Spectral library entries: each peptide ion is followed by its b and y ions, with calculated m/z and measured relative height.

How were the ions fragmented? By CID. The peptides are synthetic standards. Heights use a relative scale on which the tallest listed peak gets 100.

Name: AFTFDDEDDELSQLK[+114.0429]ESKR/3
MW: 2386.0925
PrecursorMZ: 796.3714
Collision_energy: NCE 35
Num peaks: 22
320.160 7 b3
467.229 2 b4
501.788 1 y7^2
519.289 1 y4
545.304 3 y8^2
582.256 3 b5
601.846 2 y9^2
666.367 6 y10^2
697.283 5 b6
723.881 84 y11^2
761.426 3 y5
781.394 24 y12^2
845.916 21 y13^2
874.510 1 y6
903.429 37 y14^2
941.352 2 b8
960.943 100 y15^2
999.434 1 b16^2
1034.477 83 y16^2
1056.379 1 b9
1085.001 53 y17^2
1089.601 2 y8

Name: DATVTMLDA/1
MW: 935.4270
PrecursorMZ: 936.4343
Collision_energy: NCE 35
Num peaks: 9
387.187 2 b4
449.206 2 y4
488.235 7 b5
550.254 12 y5
619.276 28 b6
649.323 3 y6
732.360 62 b7
750.370 12 y7
847.387 100 b8

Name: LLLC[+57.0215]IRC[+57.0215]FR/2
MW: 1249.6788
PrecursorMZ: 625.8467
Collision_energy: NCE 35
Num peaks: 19
227.175 80 b2
322.187 25 y2
340.259 18 b3
376.205 20 y5^2
456.221 27 y6^2
465.257 18 b7^2
482.218 100 y3
500.290 22 b4
512.763 83 y7^2
538.791 5 b8^2
569.305 43 y8^2
613.374 20 b5
638.319 8 y4
751.403 20 y5
769.475 52 b6
911.434 12 y6
929.506 22 b7
1024.518 12 y7
1076.574 85 b8

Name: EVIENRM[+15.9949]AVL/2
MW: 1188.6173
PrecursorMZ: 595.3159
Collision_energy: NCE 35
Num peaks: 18
229.118 3 b2
231.170 2 y2
342.202 2 b3
424.718 2 y7^2
449.243 3 y4
471.245 17 b4
480.234 21 b8^2
481.260 9 y8^2
529.769 100 b9^2
530.795 4 y9^2
605.344 2 y5
719.387 5 y6
741.389 2 b6
848.429 7 y7
888.424 2 b7
959.461 8 b8
961.514 4 y8
1058.530 2 b9

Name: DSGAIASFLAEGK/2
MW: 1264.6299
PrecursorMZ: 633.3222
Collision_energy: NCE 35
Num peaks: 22
203.066 1 b2
204.134 4 y2
260.088 5 b3
331.125 27 b4
333.177 10 y3
404.214 16 y4
444.209 34 b5
515.246 21 b6
517.298 8 y5
532.293 3 y11^2
602.278 9 b7
664.366 14 y6
749.346 4 b8
751.398 42 y7
822.436 100 y8
862.430 14 b9
933.468 16 b10
935.520 44 y9
1006.557 3 y10
1062.510 13 b11
1063.578 9 y11
1119.532 1 b12

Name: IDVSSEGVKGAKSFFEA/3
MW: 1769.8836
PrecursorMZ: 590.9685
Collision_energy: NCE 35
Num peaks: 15
229.118 12 b2
328.187 4 b3
492.761 1 y9^2
513.234 1 y4
570.806 3 y11^2
635.327 3 y12^2
678.843 8 y13^2
722.359 38 y14^2
728.361 3 y6
771.894 100 y15^2
776.904 4 b15^2
787.383 1 b8
829.407 67 y16^2
841.425 40 b16^2
856.420 1 y8

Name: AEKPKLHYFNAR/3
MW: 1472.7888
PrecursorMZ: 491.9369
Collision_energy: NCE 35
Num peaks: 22
201.087 5 b2
329.182 1 b3
335.669 5 y5^2
360.199 6 y3
402.740 19 b7^2
404.198 11 y6^2
460.741 9 y7^2
484.272 8 b8^2
507.267 23 y4
524.788 4 y8^2
554.330 2 b5
557.806 2 b9^2
573.314 100 y9^2
614.827 1 b10^2
637.362 73 y10^2
650.346 3 b11^2
667.414 2 b6
670.331 34 y5
701.883 4 y11^2
804.473 3 b7
807.390 8 y6
920.474 7 y7

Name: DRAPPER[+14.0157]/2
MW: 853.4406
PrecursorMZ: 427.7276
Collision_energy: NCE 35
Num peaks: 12
189.135 17 y1
256.645 3 y4^2
272.135 6 b2
333.664 3 b6^2
343.172 5 b3
370.214 100 y6^2
415.230 7 y3
440.225 1 b4
512.283 9 y4
537.278 2 b5
583.320 11 y5
666.321 15 b6

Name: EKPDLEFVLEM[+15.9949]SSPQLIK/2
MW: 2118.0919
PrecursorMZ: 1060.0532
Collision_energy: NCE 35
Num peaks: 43
355.198 2 b3
373.281 7 y3
470.225 7 b4
501.340 4 y4
524.771 2 y9^2
536.290 2 b9^2
581.313 5 y10^2
583.309 7 b5
598.392 89 y5
600.811 4 b10^2
674.329 4 b11^2
685.424 29 y6
712.351 7 b6
717.845 4 b12^2
768.903 2 y13^2
772.456 31 y7
809.887 4 b14^2
825.445 2 y14^2
859.420 13 b7
873.916 2 b15^2
882.958 5 y15^2
919.492 40 y8
930.458 9 b16^2
931.484 75 y16^2
958.488 25 b8
987.000 31 b17^2
995.532 44 y17^2
1048.534 45 y9
1071.572 11 b9
1161.618 100 y10
1200.615 27 b10
1260.687 49 y11
1347.650 13 b11
1407.755 67 y12
1434.682 16 b12
1521.714 40 b13
1536.798 33 y13
1649.882 33 y14
1746.825 5 b15
1764.909 2 y15
1859.910 9 b16
1861.962 31 y16
1972.994 4 b17

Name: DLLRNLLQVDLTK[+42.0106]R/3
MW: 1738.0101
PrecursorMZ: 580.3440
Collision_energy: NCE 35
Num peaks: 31
175.119 2 y1
229.118 3 b2
280.182 3 y4^2
337.695 2 y5^2
342.202 2 b3
345.224 30 y2
363.219 8 b6^2
387.229 18 y6^2
419.761 29 b7^2
446.272 66 y3
451.259 21 y7^2
483.790 100 b8^2
498.303 3 b4
507.801 6 y8^2
533.324 89 b9^2
559.356 47 y4
590.838 49 b10^2
612.346 2 b5
647.380 58 b11^2
674.383 75 y5
697.904 38 b12^2
699.415 6 y11^2
725.430 22 b6
755.957 18 y12^2
773.452 45 y6
782.956 8 b13^2
838.515 32 b7
901.510 20 y7
966.573 28 b8
1065.641 4 b9
1180.668 6 b10

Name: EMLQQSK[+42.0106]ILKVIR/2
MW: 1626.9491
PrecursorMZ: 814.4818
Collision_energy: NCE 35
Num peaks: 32
261.090 5 b2
288.203 14 y2
371.271 3 y6^2
374.174 10 b3
387.271 39 y3
444.218 3 b7^2
456.324 8 y7^2
499.840 6 y8^2
502.233 6 b4
515.366 49 y4
557.302 5 b9^2
563.869 13 y9^2
627.898 26 y10^2
628.450 66 y5
630.292 11 b5
670.884 6 b11^2
684.440 100 y11^2
717.324 7 b6
727.426 4 b12^2
741.535 41 y6
749.961 49 y12^2
887.429 5 b7
911.640 31 y7
998.672 73 y8
1000.513 26 b8
1113.597 14 b9
1126.731 59 y9
1241.692 3 b10
1254.789 16 y10
1340.761 22 b11
1367.873 9 y11
1453.845 10 b12

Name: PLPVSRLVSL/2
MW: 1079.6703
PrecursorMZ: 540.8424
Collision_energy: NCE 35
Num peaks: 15
211.144 3 b2
219.134 43 y2
318.202 6 y3
382.245 18 b7^2
431.286 2 y4
431.779 62 b8^2
435.774 2 y8^2
475.295 100 b9^2
492.316 2 y9^2
494.297 2 b5
650.398 5 b6
763.482 34 b7
862.551 89 b8
870.541 3 y8
949.583 8 b9

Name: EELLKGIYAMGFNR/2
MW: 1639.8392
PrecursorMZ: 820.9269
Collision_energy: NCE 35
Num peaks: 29
259.092 4 b2
372.177 10 b3
436.230 1 y3
485.261 5 b4
486.242 2 y8^2
493.252 7 y4
574.805 2 b10^2
578.800 16 y10^2
603.315 1 b11^2
613.356 3 b5
624.292 8 y5
635.342 10 y11^2
670.377 7 b6
691.884 18 y12^2
695.329 3 y6
756.406 17 y13^2
783.461 11 b7
858.393 39 y7
946.524 4 b8
971.477 11 y8
1017.562 3 b9
1028.498 100 y9
1148.602 4 b10
1156.593 26 y10
1205.623 2 b11
1269.677 4 y11
1352.692 1 b12
1382.761 1 y12
1466.735 3 b13

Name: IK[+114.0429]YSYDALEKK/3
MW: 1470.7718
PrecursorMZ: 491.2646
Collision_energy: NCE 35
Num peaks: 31
147.113 6 y1
259.171 11 y4^2
275.208 49 y2
294.689 63 y5^2
303.666 1 b4^2
352.203 21 y6^2
356.229 20 b2
385.198 3 b5^2
404.250 30 y3
433.735 7 y7^2
442.711 22 b6^2
477.251 15 y8^2
478.230 14 b7^2
517.334 56 y4
519.293 10 b3
534.772 11 b8^2
558.782 100 y9^2
588.372 60 y5
599.293 16 b9^2
606.325 24 b4
663.340 3 b10^2
679.851 94 y10^2
703.398 42 y6
769.388 13 b5
866.462 8 y7
884.415 34 b6
953.494 3 y8
955.452 26 b7
1068.536 3 b8
1116.557 2 y9
1197.579 4 b9